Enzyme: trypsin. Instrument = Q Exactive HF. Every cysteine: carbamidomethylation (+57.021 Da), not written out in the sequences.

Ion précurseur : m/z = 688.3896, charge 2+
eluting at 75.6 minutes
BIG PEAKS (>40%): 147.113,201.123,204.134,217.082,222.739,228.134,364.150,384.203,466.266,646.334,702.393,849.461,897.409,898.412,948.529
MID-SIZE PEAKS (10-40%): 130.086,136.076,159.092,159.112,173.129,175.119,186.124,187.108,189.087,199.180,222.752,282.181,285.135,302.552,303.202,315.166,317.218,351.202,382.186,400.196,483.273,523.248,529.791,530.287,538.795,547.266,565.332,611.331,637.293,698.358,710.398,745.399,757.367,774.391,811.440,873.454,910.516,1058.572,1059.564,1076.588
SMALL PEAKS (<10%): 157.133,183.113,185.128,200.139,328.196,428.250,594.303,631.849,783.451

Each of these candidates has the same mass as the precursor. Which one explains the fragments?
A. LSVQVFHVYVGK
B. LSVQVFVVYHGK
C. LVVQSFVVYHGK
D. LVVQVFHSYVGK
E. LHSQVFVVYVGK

Answer: A
How many b and y ions match? 15 for A, 10 for B, 5 for C, 6 for D and 8 for E.

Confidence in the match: very high, 99%
What each peak is: 147.113 -> y1; 204.134 -> y2; 303.202 -> y3; 466.266 -> y4; 565.332 -> y5; 702.393 -> y6; 849.461 -> y7; 948.529 -> y8; 1076.588 -> y9; 538.795 -> y9^2; 631.849 -> y11^2; 201.123 -> b2; 428.250 -> b4; 811.440 -> b7; 910.516 -> b8; 130.086 -> y1-17; 186.124 -> y2-18; 187.108 -> y2-17; 1059.564 -> y9-17; 530.287 -> y9-17^2; 183.113 -> b2-18; 282.181 -> b3-18; 173.129 -> a2; 783.451 -> a7; 200.139 -> internal VQ-28; 228.134 -> internal VQ; 285.135 -> internal FH; 315.166 -> internal SVQ; 384.203 -> internal VFH; 400.196 -> internal HVY; 483.273 -> internal VFHV; 547.266 -> internal FHVY; 136.076 -> Imm-Y